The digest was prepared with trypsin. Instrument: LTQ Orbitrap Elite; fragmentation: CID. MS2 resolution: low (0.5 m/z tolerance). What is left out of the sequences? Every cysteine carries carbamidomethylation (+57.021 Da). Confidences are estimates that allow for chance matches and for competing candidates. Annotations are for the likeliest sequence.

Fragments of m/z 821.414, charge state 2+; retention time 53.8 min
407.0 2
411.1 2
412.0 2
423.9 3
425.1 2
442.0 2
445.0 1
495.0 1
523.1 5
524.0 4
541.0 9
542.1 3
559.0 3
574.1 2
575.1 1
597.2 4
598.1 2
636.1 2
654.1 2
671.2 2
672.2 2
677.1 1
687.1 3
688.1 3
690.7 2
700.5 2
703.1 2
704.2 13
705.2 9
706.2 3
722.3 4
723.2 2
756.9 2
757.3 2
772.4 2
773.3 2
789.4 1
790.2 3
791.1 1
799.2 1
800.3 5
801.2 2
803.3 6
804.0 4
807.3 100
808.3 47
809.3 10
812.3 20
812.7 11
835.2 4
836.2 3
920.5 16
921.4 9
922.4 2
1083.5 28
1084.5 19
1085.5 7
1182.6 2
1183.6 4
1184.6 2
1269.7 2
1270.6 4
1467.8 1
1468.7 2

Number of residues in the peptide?
The peptide is 14 residues long.

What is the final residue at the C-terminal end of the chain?
Residue: arginine (R).

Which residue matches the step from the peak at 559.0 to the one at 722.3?
A difference of 163.3 is observed; it matches tyrosine (Y), residue mass 163.1.

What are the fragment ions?
- y3 +VHR, 411.1
- y5 +GE, 597.2
- y7 +PL, 807.3
- y8 +I, 920.5
- y9 +Y, 1083.5
- b5, 559.0
- b6 +Y, 722.3
- b7 +I, 835.2
- y4-NH3, 523.1
- b5-H2O, 541.0
- b6-H2O, 704.2
- p-H2O++, 812.3
- y5 13C, 598.1
- b6 13C, 723.2
- y7 13C, 808.3
- y8 13C, 921.4
- y9 13C, 1084.5

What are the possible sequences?
ENESVYIPLGEVHR (99%)

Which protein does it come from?
mannose-1-phosphate guanylyltransferase (ELH90_20180, A0A7M3DYP0, Rhizobium leguminosarum), residues 915 to 928 (other genes whose proteins hold it: 19).

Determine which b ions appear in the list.
b5, b6 and b7.